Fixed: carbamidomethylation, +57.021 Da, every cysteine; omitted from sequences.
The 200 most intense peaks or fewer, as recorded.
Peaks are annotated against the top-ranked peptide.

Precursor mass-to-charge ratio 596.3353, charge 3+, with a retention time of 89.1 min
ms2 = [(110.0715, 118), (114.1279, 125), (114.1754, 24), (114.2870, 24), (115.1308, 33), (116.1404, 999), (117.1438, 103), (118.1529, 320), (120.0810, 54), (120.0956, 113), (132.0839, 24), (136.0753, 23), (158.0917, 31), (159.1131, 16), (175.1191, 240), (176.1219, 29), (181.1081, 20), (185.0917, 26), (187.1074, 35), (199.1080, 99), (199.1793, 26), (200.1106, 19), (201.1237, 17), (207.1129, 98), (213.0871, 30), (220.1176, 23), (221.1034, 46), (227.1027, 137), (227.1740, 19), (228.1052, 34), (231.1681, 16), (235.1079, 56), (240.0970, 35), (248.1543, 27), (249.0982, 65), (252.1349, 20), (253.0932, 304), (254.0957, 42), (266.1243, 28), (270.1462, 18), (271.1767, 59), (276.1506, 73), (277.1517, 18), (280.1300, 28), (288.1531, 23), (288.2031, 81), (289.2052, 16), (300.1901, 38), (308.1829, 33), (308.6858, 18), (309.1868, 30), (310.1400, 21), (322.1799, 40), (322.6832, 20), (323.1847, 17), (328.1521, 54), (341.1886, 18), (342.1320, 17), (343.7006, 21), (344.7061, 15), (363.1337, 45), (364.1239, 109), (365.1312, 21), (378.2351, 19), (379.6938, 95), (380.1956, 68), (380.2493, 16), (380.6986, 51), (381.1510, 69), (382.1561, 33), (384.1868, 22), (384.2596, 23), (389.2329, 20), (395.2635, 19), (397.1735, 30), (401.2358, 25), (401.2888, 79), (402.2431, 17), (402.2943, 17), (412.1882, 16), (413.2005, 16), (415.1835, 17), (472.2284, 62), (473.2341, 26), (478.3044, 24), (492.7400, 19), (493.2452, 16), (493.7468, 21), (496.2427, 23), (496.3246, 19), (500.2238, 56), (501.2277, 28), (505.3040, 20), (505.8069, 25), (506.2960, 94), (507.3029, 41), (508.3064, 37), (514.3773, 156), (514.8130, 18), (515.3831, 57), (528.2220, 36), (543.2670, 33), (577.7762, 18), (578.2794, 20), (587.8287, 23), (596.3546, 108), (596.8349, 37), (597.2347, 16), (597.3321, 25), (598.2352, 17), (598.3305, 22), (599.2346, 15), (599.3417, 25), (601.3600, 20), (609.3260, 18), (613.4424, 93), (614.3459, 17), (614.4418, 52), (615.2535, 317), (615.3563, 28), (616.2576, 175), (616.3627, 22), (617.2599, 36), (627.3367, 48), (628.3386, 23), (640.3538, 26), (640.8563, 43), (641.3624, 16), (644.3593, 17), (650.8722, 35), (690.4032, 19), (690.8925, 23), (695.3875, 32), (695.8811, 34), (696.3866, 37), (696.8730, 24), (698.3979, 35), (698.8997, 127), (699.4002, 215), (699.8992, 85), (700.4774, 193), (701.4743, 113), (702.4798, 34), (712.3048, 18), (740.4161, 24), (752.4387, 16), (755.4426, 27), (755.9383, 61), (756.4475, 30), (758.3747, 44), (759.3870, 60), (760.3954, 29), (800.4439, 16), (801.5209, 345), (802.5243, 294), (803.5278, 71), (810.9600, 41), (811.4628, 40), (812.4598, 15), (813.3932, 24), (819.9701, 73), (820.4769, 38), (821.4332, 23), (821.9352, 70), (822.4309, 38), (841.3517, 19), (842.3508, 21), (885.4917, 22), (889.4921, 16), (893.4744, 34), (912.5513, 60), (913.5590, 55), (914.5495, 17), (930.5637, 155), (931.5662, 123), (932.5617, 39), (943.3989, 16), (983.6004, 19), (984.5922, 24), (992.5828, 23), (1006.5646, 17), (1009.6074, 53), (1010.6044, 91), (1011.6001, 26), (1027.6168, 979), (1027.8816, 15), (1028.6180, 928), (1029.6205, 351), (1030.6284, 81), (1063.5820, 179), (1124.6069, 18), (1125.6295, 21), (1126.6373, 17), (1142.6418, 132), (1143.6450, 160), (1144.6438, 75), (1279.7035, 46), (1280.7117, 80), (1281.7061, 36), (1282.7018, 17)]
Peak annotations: 110.0715 [imm. H], 118.1529 [a1], 120.0810 [imm. F], 158.0917 [y1-NH3], 175.1191 [y1], 176.1219 [y1 M+1], 271.1767 [y2-NH3], 288.2031 [y2], 289.2052 [y2 M+1], 300.1901 [internal SVL], 310.1400 [internal PET-H2O], 328.1521 [internal PET], 342.1320 [internal DPE], 380.2493 [b3], 381.1510 [internal QHD], 382.1561 [internal QHD M+1], 384.2596 [y3-NH3], 401.2888 [y3], 402.2943 [y3 M+1], 415.1835 [internal PETS], 493.7468 [b8++], 500.2238 [internal SFQH], 501.2277 [internal SFQH M+1], 505.3040 [y9-H2O++], 514.3773 [y4], 515.3831 [y4 M+1], 528.2220 [internal FQHD], 613.4424 [y5], 614.4418 [y5 M+1], 627.3367 [internal PETSVL], 628.3386 [internal PETSVL M+1], 640.3538 [y11++], 695.3875 [y12-H2O++], 700.4774 [y6], 701.4743 [y6 M+1], 702.4798 [y6 M+2], 801.5209 [y7], 802.5243 [y7 M+1], 803.5278 [y7 M+2], 821.4332 [y14++], 912.5513 [y8-H2O], 913.5590 [y8-H2O M+1], 930.5637 [y8], 931.5662 [y8 M+1], 932.5617 [y8 M+2], 1009.6074 [y9-H2O], 1027.6168 [y9], 1028.6180 [y9 M+1], 1029.6205 [y9 M+2], 1030.6284 [y9 M+3], 1125.6295 [y10-NH3], 1126.6373 [y10-NH3 M+1], 1142.6418 [y10], 1143.6450 [y10 M+1], 1144.6438 [y10 M+2], 1279.7035 [y11]
Putative IDs:
  (+32.06)-LSFQHDPETSVLILR, probability 90%
Chemical formula: C81H127[2H]4N21O24; Theoretical neutral mass: 1785.9927 Da; Mass error: -4.8 ppm; Matched intensity: 47%; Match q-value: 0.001; Species: Mus musculus

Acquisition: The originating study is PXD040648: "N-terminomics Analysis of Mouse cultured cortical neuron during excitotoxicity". The sample was obtained from Mus musculus. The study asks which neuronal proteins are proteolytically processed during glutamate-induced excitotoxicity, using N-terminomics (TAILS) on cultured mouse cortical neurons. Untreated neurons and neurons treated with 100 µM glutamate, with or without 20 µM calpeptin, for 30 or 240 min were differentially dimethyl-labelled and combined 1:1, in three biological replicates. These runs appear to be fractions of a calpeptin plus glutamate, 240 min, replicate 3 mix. Recorded for this sample: strain: C57BL/6; material: primary cortical neurons (embryonic, 7 days in vitro); medium: neurobasal medium with B27; extract: N-terminal peptide enrichment (TAILS); fraction: fraction 2. Digested with trypsin. Recorded with HCD fragmentation (instrument: LTQ Orbitrap).